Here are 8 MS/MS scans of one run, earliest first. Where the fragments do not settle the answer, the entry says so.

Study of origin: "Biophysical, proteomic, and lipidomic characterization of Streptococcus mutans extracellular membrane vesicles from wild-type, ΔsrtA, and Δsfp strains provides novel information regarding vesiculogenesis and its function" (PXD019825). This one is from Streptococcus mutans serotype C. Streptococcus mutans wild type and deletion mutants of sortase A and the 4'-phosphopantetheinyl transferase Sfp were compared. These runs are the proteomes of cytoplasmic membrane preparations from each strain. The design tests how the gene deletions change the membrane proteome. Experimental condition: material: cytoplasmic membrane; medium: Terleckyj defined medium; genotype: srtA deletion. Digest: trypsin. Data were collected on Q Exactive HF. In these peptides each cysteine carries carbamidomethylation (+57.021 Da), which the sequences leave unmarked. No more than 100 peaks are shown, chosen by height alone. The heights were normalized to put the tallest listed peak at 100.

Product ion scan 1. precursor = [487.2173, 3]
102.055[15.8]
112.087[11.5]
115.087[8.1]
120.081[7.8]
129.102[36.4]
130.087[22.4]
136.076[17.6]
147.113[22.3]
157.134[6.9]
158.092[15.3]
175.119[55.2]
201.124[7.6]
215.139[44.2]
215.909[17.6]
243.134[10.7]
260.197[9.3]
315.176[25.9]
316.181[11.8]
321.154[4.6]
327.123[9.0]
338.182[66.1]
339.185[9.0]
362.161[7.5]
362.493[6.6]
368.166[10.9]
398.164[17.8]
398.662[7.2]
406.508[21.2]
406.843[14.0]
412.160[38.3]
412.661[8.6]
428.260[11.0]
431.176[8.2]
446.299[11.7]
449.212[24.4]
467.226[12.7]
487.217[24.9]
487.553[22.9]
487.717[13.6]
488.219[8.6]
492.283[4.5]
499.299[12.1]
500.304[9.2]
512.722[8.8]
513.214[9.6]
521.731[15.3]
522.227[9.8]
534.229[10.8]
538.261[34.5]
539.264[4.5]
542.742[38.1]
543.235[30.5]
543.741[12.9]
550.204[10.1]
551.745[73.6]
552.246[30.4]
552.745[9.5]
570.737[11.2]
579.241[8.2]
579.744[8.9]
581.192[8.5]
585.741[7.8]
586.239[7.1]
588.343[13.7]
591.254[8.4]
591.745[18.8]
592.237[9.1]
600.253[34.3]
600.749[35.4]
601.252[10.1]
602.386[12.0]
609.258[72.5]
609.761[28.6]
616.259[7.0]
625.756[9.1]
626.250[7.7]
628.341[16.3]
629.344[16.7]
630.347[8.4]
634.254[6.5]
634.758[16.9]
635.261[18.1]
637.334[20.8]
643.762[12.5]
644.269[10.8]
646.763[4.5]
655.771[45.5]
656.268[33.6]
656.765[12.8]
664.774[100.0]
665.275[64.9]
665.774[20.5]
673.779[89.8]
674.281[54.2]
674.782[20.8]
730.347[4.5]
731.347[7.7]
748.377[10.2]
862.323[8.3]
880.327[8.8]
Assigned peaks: none made
Top hit: unassigned

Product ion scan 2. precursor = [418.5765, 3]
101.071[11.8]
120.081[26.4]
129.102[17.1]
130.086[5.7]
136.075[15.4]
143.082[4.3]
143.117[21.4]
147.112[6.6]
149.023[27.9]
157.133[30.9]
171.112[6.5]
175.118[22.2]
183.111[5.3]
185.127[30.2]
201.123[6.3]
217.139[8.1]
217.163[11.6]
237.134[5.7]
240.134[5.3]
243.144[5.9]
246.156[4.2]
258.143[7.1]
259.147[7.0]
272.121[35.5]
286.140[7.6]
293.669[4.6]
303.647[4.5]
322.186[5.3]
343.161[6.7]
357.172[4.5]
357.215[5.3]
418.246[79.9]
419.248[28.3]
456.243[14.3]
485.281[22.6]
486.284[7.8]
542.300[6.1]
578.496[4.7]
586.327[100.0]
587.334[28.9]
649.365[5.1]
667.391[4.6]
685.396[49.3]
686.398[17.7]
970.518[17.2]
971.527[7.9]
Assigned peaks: none made
Top hit: not identified

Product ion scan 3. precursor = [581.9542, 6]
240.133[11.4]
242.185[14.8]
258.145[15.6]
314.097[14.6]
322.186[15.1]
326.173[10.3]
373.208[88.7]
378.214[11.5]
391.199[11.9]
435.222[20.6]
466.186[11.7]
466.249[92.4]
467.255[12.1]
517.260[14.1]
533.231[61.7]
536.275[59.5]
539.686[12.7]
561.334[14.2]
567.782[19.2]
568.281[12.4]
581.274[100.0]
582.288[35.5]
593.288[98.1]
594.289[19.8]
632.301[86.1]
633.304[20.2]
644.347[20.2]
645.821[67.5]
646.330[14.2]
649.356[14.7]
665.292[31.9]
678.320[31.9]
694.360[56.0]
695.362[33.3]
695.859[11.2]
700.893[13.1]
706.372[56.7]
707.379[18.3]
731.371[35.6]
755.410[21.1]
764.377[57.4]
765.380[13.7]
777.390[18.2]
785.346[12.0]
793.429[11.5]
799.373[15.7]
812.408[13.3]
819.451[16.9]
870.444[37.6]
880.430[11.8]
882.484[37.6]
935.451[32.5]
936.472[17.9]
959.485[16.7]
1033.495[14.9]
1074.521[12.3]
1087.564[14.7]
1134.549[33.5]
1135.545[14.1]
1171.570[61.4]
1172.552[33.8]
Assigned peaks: none made
Top hit: no confident match

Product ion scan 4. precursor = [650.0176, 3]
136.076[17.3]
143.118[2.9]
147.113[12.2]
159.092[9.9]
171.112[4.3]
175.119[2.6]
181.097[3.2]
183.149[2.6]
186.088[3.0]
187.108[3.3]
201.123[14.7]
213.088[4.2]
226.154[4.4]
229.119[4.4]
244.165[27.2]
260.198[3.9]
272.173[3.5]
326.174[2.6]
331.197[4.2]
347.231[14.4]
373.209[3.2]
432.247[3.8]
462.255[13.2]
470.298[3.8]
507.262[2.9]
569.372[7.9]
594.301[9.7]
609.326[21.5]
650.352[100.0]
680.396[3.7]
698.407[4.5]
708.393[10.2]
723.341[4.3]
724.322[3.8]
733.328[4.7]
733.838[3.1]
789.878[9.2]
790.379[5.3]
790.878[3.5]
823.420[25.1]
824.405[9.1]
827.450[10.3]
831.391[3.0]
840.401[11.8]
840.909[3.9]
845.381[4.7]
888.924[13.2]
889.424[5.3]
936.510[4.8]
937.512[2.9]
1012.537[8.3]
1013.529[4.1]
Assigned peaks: none made
Top hit: unknown

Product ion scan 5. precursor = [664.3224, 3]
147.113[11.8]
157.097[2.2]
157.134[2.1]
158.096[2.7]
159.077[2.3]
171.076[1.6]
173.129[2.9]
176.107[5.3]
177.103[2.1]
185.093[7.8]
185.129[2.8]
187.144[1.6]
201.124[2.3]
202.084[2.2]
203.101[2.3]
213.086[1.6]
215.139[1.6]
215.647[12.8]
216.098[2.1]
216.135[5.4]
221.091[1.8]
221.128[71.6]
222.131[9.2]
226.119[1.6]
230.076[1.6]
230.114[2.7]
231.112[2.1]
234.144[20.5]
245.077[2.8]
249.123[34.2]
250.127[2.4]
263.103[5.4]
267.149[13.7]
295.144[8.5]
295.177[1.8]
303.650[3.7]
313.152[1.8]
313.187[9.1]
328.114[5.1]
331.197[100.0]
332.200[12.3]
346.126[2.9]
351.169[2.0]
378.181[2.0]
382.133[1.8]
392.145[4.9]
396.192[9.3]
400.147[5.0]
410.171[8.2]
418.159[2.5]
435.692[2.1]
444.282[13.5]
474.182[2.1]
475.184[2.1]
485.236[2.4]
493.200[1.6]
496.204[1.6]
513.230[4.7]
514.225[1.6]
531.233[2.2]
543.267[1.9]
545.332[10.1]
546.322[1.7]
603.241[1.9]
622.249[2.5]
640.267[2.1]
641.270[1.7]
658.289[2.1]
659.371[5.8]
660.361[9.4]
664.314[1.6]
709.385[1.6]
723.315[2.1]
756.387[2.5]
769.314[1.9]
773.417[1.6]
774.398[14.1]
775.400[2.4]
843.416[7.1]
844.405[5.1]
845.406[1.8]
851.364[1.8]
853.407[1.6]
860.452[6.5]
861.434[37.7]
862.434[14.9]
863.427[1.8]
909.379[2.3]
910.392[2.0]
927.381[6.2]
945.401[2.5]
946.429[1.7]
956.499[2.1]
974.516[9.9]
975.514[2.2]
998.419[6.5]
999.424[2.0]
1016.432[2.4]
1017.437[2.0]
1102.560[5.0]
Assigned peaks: none made
Top hit: unidentified

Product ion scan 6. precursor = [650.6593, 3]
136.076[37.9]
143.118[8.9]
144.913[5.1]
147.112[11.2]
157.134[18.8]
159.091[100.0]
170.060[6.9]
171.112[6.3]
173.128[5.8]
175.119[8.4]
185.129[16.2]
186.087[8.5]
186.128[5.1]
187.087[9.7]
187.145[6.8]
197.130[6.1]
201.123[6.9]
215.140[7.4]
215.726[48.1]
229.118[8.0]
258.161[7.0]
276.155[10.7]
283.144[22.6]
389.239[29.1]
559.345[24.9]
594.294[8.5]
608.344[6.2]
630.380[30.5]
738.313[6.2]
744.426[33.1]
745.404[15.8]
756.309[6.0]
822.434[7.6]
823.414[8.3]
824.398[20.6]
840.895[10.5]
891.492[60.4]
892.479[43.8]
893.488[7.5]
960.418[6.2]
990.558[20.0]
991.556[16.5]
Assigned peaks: none made
Top hit: not identified

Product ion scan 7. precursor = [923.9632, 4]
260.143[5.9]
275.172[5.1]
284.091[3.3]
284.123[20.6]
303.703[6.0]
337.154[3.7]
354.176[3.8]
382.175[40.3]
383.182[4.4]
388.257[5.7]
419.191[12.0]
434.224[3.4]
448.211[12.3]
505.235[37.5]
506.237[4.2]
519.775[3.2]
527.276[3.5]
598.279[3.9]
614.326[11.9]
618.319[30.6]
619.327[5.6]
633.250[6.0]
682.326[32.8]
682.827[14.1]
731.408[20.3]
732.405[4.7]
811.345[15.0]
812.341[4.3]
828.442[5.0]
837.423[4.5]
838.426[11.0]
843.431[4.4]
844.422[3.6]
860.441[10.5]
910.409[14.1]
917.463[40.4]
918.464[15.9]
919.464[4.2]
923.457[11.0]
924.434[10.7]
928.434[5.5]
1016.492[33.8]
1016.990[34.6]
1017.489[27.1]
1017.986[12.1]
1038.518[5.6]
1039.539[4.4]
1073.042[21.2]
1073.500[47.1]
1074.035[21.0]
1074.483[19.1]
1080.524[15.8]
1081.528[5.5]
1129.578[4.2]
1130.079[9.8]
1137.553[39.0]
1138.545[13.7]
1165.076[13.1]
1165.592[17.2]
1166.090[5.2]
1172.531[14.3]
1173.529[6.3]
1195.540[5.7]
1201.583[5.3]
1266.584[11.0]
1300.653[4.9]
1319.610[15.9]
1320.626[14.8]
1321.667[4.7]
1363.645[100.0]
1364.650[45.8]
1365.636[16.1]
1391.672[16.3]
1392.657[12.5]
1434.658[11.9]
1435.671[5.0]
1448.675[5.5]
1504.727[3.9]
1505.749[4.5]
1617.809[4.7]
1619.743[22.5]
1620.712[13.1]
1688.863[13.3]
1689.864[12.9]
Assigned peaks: none made
Top hit: unknown

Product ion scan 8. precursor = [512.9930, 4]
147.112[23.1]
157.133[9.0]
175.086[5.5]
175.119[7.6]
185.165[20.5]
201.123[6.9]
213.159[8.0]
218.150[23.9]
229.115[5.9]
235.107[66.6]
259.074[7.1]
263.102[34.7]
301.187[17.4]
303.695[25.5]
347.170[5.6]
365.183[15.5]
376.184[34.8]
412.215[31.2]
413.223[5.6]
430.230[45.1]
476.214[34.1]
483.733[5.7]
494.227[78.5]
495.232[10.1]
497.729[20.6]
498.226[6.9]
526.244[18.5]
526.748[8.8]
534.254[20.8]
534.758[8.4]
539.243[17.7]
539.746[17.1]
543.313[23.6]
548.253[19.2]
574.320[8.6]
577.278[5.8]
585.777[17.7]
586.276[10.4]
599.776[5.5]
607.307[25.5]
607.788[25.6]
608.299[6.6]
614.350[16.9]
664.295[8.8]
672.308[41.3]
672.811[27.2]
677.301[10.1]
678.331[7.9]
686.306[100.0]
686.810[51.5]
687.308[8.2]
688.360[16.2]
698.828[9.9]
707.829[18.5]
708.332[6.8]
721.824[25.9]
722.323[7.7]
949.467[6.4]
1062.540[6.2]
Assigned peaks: none made
Top hit: no confident match